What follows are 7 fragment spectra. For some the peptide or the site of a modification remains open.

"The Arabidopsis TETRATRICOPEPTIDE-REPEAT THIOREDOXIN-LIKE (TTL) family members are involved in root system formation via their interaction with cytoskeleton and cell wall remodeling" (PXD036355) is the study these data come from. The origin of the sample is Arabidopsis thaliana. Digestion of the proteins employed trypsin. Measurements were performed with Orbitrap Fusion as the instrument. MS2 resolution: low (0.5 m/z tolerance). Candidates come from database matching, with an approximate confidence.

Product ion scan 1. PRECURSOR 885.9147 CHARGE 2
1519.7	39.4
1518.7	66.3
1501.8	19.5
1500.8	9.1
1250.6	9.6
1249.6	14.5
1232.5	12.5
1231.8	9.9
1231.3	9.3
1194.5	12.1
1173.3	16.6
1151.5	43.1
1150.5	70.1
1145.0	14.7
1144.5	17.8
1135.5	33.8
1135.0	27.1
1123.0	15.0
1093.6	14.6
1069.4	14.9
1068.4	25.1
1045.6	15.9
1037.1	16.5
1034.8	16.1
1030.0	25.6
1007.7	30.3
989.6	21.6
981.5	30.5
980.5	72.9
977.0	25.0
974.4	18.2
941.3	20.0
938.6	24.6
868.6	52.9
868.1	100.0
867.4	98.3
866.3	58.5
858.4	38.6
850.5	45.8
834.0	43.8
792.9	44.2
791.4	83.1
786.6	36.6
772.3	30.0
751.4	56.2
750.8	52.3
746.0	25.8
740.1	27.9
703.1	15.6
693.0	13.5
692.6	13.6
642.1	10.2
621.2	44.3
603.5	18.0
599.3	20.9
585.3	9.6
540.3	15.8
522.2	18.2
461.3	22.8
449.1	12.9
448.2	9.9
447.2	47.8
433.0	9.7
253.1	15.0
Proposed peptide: ASTDFVGLNYYTSVFS
Confidence in the match: firm, 99%
Molecular formula: C82H115N17O27; Precursor error: +0.0 ppm; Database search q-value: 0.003; Precursor neutral mass: 1769.815 Da
Identified fragments:
1519.7	39.4 b14 M+1
1518.7	66.3 b14
1501.8	19.5 n/a
1500.8	9.1 n/a
1250.6	9.6 y11 M+1
1249.6	14.5 y11
1232.5	12.5 y11-NH3
1231.8	9.9 n/a
1231.3	9.3 n/a
1194.5	12.1 n/a
1173.3	16.6 n/a
1151.5	43.1 y10 M+1
1150.5	70.1 y10
1145.0	14.7 n/a
1144.5	17.8 n/a
1135.5	33.8 n/a
1135.0	27.1 n/a
1123.0	15.0 n/a
1093.6	14.6 n/a
1069.4	14.9 b10 M+1
1068.4	25.1 b10
1045.6	15.9 n/a
1037.1	16.5 n/a
1034.8	16.1 n/a
1030.0	25.6 n/a
1007.7	30.3 n/a
989.6	21.6 n/a
981.5	30.5 y8 M+1
980.5	72.9 y8
977.0	25.0 n/a
974.4	18.2 n/a
941.3	20.0 n/a
938.6	24.6 n/a
868.6	52.9 n/a
868.1	100.0 n/a
867.4	98.3 n/a
866.3	58.5 y7
858.4	38.6 n/a
850.5	45.8 n/a
834.0	43.8 n/a
792.9	44.2 n/a
791.4	83.1 b8
786.6	36.6 n/a
772.3	30.0 n/a
751.4	56.2 n/a
750.8	52.3 n/a
746.0	25.8 n/a
740.1	27.9 n/a
703.1	15.6 n/a
693.0	13.5 n/a
692.6	13.6 n/a
642.1	10.2 n/a
621.2	44.3 b6
603.5	18.0 n/a
599.3	20.9 n/a
585.3	9.6 n/a
540.3	15.8 y5
522.2	18.2 b5
461.3	22.8 n/a
449.1	12.9 n/a
448.2	9.9 n/a
447.2	47.8 n/a
433.0	9.7 n/a
253.1	15.0 y2

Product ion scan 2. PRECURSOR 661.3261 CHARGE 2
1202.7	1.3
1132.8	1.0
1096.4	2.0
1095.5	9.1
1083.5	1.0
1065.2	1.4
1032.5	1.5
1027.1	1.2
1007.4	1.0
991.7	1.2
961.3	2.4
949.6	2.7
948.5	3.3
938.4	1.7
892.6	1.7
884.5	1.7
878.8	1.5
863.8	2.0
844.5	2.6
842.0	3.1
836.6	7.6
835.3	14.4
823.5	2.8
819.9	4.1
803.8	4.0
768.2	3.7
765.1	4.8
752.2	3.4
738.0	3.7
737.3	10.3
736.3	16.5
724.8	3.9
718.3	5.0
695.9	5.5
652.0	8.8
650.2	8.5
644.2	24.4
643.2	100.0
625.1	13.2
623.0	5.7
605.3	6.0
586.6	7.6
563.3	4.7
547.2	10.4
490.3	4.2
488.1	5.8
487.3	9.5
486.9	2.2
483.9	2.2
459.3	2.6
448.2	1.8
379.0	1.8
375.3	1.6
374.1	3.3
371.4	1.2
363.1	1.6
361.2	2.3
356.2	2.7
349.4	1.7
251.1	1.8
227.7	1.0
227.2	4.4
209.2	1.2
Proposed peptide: [+26.0157]-VTFLVMDEADR
Confidence in the match: good, 85%
Precursor error: -0.6 ppm; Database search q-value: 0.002; Precursor neutral mass: 1320.638 Da
Identified fragments:
1202.7	1.3 n/a
1132.8	1.0 n/a
1096.4	2.0 y9 M+1
1095.5	9.1 y9
1083.5	1.0 n/a
1065.2	1.4 n/a
1032.5	1.5 b9
1027.1	1.2 n/a
1007.4	1.0 n/a
991.7	1.2 n/a
961.3	2.4 n/a
949.6	2.7 n/a
948.5	3.3 y8
938.4	1.7 n/a
892.6	1.7 n/a
884.5	1.7 n/a
878.8	1.5 n/a
863.8	2.0 n/a
844.5	2.6 n/a
842.0	3.1 n/a
836.6	7.6 n/a
835.3	14.4 y7
823.5	2.8 n/a
819.9	4.1 n/a
803.8	4.0 n/a
768.2	3.7 n/a
765.1	4.8 n/a
752.2	3.4 n/a
738.0	3.7 n/a
737.3	10.3 y6 M+1
736.3	16.5 y6
724.8	3.9 n/a
718.3	5.0 y6-H2O
695.9	5.5 n/a
652.0	8.8 precursor-H2O++
650.2	8.5 n/a
644.2	24.4 n/a
643.2	100.0 n/a
625.1	13.2 n/a
623.0	5.7 n/a
605.3	6.0 y5
586.6	7.6 n/a
563.3	4.7 n/a
547.2	10.4 n/a
490.3	4.2 y4
488.1	5.8 n/a
487.3	9.5 b4
486.9	2.2 n/a
483.9	2.2 n/a
459.3	2.6 a4
448.2	1.8 n/a
379.0	1.8 n/a
375.3	1.6 n/a
374.1	3.3 b3
371.4	1.2 n/a
363.1	1.6 n/a
361.2	2.3 y3
356.2	2.7 b3-H2O
349.4	1.7 n/a
251.1	1.8 n/a
227.7	1.0 n/a
227.2	4.4 b2
209.2	1.2 b2-H2O

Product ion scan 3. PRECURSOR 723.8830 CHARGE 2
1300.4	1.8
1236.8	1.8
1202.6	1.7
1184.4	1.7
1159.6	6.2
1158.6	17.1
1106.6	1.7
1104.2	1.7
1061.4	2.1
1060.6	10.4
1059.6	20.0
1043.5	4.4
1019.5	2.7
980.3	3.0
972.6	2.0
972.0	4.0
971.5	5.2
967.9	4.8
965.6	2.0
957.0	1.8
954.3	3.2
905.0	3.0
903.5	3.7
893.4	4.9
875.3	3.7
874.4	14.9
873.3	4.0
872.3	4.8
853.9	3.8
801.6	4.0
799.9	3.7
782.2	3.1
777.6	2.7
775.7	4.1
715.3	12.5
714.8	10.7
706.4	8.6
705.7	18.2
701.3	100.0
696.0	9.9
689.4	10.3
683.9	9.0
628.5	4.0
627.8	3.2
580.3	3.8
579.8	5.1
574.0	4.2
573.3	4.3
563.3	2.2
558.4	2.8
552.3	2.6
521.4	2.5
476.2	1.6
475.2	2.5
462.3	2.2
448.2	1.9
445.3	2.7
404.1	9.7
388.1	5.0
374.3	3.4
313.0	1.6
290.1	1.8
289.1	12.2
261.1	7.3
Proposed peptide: [+26.0157]-VYVGQGQDGISAVK
Confidence in the match: fair, 80%
Precursor neutral mass: 1445.751 Da
Identified fragments:
1300.4	1.8 n/a
1236.8	1.8 n/a
1202.6	1.7 n/a
1184.4	1.7 n/a
1159.6	6.2 y12 M+1
1158.6	17.1 y12
1106.6	1.7 n/a
1104.2	1.7 n/a
1061.4	2.1 n/a
1060.6	10.4 y11 M+1
1059.6	20.0 y11
1043.5	4.4 b10
1019.5	2.7 n/a
980.3	3.0 n/a
972.6	2.0 n/a
972.0	4.0 n/a
971.5	5.2 n/a
967.9	4.8 n/a
965.6	2.0 n/a
957.0	1.8 n/a
954.3	3.2 n/a
905.0	3.0 n/a
903.5	3.7 n/a
893.4	4.9 n/a
875.3	3.7 y9 M+1
874.4	14.9 y9
873.3	4.0 b8
872.3	4.8 n/a
853.9	3.8 n/a
801.6	4.0 n/a
799.9	3.7 n/a
782.2	3.1 n/a
777.6	2.7 n/a
775.7	4.1 n/a
715.3	12.5 n/a
714.8	10.7 precursor-H2O++
706.4	8.6 n/a
705.7	18.2 n/a
701.3	100.0 n/a
696.0	9.9 n/a
689.4	10.3 y7
683.9	9.0 n/a
628.5	4.0 n/a
627.8	3.2 n/a
580.3	3.8 n/a
579.8	5.1 y12++
574.0	4.2 n/a
573.3	4.3 b5
563.3	2.2 n/a
558.4	2.8 n/a
552.3	2.6 n/a
521.4	2.5 n/a
476.2	1.6 n/a
475.2	2.5 n/a
462.3	2.2 n/a
448.2	1.9 n/a
445.3	2.7 b4
404.1	9.7 y4
388.1	5.0 b3
374.3	3.4 n/a
313.0	1.6 n/a
290.1	1.8 n/a
289.1	12.2 b2
261.1	7.3 a2

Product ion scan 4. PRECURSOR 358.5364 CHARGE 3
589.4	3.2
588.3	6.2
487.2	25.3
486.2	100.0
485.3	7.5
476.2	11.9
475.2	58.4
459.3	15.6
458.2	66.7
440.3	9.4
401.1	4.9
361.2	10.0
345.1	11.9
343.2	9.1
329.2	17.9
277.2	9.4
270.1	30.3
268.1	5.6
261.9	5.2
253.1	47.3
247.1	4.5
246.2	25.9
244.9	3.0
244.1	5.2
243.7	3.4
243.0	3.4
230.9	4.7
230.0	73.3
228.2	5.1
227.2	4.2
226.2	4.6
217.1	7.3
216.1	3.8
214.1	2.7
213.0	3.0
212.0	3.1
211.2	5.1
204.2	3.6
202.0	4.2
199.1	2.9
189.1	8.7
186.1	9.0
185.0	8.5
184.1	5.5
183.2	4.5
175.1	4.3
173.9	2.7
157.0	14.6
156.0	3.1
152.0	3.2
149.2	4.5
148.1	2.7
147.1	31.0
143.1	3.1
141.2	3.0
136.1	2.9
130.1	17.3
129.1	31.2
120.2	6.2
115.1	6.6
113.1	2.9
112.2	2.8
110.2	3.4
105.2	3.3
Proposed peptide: LRSEIDNVK
Confidence in the match: fair, 75%
Precursor neutral mass: 1072.587 Da
Identified fragments:
589.4	3.2 y5 M+1
588.3	6.2 y5
487.2	25.3 b4 M+1
486.2	100.0 b4
485.3	7.5 n/a
476.2	11.9 y4 M+1
475.2	58.4 y4
459.3	15.6 n/a
458.2	66.7 n/a
440.3	9.4 n/a
401.1	4.9 n/a
361.2	10.0 n/a
345.1	11.9 n/a
343.2	9.1 y3-NH3
329.2	17.9 a3
277.2	9.4 n/a
270.1	30.3 b2
268.1	5.6 n/a
261.9	5.2 n/a
253.1	47.3 n/a
247.1	4.5 n/a
246.2	25.9 y2
244.9	3.0 n/a
244.1	5.2 n/a
243.7	3.4 n/a
243.0	3.4 n/a
230.9	4.7 n/a
230.0	73.3 n/a
228.2	5.1 y2-H2O
227.2	4.2 n/a
226.2	4.6 n/a
217.1	7.3 n/a
216.1	3.8 n/a
214.1	2.7 n/a
213.0	3.0 n/a
212.0	3.1 n/a
211.2	5.1 n/a
204.2	3.6 n/a
202.0	4.2 n/a
199.1	2.9 n/a
189.1	8.7 n/a
186.1	9.0 n/a
185.0	8.5 n/a
184.1	5.5 n/a
183.2	4.5 n/a
175.1	4.3 n/a
173.9	2.7 n/a
157.0	14.6 n/a
156.0	3.1 n/a
152.0	3.2 n/a
149.2	4.5 n/a
148.1	2.7 n/a
147.1	31.0 y1
143.1	3.1 n/a
141.2	3.0 n/a
136.1	2.9 n/a
130.1	17.3 n/a
129.1	31.2 y1-H2O
120.2	6.2 n/a
115.1	6.6 n/a
113.1	2.9 n/a
112.2	2.8 n/a
110.2	3.4 n/a
105.2	3.3 n/a

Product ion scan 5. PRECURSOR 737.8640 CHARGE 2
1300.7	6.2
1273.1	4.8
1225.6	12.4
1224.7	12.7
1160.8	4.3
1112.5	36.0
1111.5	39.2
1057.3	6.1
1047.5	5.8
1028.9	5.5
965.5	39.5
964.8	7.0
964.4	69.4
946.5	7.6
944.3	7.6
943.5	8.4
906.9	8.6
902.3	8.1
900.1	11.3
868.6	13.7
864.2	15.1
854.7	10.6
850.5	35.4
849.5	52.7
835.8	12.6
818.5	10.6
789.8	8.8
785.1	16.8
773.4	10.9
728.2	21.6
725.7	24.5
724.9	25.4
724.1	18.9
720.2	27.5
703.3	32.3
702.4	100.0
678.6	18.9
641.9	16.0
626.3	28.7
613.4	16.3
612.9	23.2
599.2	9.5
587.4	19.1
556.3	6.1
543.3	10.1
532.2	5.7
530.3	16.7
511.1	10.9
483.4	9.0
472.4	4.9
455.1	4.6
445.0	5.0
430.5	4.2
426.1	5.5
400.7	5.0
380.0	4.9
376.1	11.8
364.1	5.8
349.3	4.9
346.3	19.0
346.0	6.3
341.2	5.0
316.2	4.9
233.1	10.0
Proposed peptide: YSLFDFN[+0.9840]GEILR
Confidence in the match: firm, 99%
Molecular formula: C69H99N15O21; Precursor error: -0.4 ppm; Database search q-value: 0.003; Precursor neutral mass: 1473.713 Da
Identified fragments:
1300.7	6.2 b11
1273.1	4.8 n/a
1225.6	12.4 n/a
1224.7	12.7 y10
1160.8	4.3 n/a
1112.5	36.0 n/a
1111.5	39.2 y9
1057.3	6.1 b9-NH3
1047.5	5.8 n/a
1028.9	5.5 n/a
965.5	39.5 n/a
964.8	7.0 n/a
964.4	69.4 y8
946.5	7.6 y8-H2O
944.3	7.6 n/a
943.5	8.4 n/a
906.9	8.6 n/a
902.3	8.1 n/a
900.1	11.3 n/a
868.6	13.7 n/a
864.2	15.1 n/a
854.7	10.6 n/a
850.5	35.4 y7 M+1
849.5	52.7 y7
835.8	12.6 n/a
818.5	10.6 n/a
789.8	8.8 n/a
785.1	16.8 n/a
773.4	10.9 b6
728.2	21.6 n/a
725.7	24.5 n/a
724.9	25.4 n/a
724.1	18.9 n/a
720.2	27.5 n/a
703.3	32.3 y6 M+1
702.4	100.0 y6
678.6	18.9 n/a
641.9	16.0 n/a
626.3	28.7 b5
613.4	16.3 n/a
612.9	23.2 y10++
599.2	9.5 n/a
587.4	19.1 y5
556.3	6.1 y9++
543.3	10.1 n/a
532.2	5.7 n/a
530.3	16.7 y4
511.1	10.9 b4
483.4	9.0 n/a
472.4	4.9 n/a
455.1	4.6 n/a
445.0	5.0 n/a
430.5	4.2 n/a
426.1	5.5 n/a
400.7	5.0 n/a
380.0	4.9 n/a
376.1	11.8 n/a
364.1	5.8 b3
349.3	4.9 n/a
346.3	19.0 b3-H2O
346.0	6.3 n/a
341.2	5.0 n/a
316.2	4.9 n/a
233.1	10.0 b2-H2O

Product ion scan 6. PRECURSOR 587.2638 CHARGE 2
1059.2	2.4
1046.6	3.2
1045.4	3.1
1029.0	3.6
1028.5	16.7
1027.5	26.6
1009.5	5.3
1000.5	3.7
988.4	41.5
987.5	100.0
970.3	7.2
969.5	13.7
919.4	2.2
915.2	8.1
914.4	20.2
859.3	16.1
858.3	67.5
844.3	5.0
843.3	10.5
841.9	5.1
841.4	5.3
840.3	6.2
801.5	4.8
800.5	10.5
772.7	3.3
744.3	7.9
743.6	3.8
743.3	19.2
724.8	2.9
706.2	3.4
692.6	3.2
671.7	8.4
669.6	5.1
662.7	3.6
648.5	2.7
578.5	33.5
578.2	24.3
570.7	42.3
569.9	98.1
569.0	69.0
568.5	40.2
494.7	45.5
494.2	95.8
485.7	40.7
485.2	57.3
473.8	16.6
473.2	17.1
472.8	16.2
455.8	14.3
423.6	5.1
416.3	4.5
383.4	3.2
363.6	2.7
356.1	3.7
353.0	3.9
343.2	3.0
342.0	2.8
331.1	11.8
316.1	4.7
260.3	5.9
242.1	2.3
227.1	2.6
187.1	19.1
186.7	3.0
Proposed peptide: SVEDC[+57.0215]N[+0.9840]HALK
Confidence in the match: firm, 98%
Molecular formula: C47H76N14O19S; Precursor error: -0.1 ppm; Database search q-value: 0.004; Precursor neutral mass: 1172.513 Da
Identified fragments:
1059.2	2.4 n/a
1046.6	3.2 n/a
1045.4	3.1 n/a
1029.0	3.6 n/a
1028.5	16.7 b9 M+1
1027.5	26.6 b9
1009.5	5.3 b9-H2O
1000.5	3.7 n/a
988.4	41.5 y8 M+1
987.5	100.0 y8
970.3	7.2 n/a
969.5	13.7 y8-H2O
919.4	2.2 n/a
915.2	8.1 n/a
914.4	20.2 b8
859.3	16.1 y7 M+1
858.3	67.5 y7
844.3	5.0 b7 M+1
843.3	10.5 b7
841.9	5.1 n/a
841.4	5.3 n/a
840.3	6.2 y7-H2O
801.5	4.8 n/a
800.5	10.5 n/a
772.7	3.3 n/a
744.3	7.9 n/a
743.6	3.8 n/a
743.3	19.2 y6
724.8	2.9 n/a
706.2	3.4 b6
692.6	3.2 n/a
671.7	8.4 n/a
669.6	5.1 n/a
662.7	3.6 n/a
648.5	2.7 n/a
578.5	33.5 precursor-H2O++
578.2	24.3 n/a
570.7	42.3 n/a
569.9	98.1 n/a
569.0	69.0 n/a
568.5	40.2 n/a
494.7	45.5 n/a
494.2	95.8 y8++
485.7	40.7 n/a
485.2	57.3 n/a
473.8	16.6 n/a
473.2	17.1 n/a
472.8	16.2 n/a
455.8	14.3 n/a
423.6	5.1 n/a
416.3	4.5 n/a
383.4	3.2 n/a
363.6	2.7 n/a
356.1	3.7 n/a
353.0	3.9 n/a
343.2	3.0 n/a
342.0	2.8 n/a
331.1	11.8 y3
316.1	4.7 b3
260.3	5.9 y2
242.1	2.3 y2-H2O
227.1	2.6 n/a
187.1	19.1 b2
186.7	3.0 n/a

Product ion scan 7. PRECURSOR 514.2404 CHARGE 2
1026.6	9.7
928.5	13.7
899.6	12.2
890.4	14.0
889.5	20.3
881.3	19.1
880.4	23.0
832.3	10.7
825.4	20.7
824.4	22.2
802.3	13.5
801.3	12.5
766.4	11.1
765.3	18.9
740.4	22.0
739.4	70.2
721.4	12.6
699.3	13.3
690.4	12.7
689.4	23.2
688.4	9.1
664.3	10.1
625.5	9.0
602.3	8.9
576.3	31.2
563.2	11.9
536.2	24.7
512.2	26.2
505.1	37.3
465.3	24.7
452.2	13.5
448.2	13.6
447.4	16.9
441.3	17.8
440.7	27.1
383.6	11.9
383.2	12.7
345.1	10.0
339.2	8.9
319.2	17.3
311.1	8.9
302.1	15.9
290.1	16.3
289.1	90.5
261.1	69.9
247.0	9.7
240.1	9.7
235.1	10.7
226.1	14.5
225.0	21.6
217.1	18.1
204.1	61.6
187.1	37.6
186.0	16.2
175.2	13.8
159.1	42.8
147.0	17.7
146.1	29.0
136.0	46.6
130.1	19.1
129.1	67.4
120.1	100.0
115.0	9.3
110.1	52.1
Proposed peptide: unknown
Precursor neutral mass: 1026.466 Da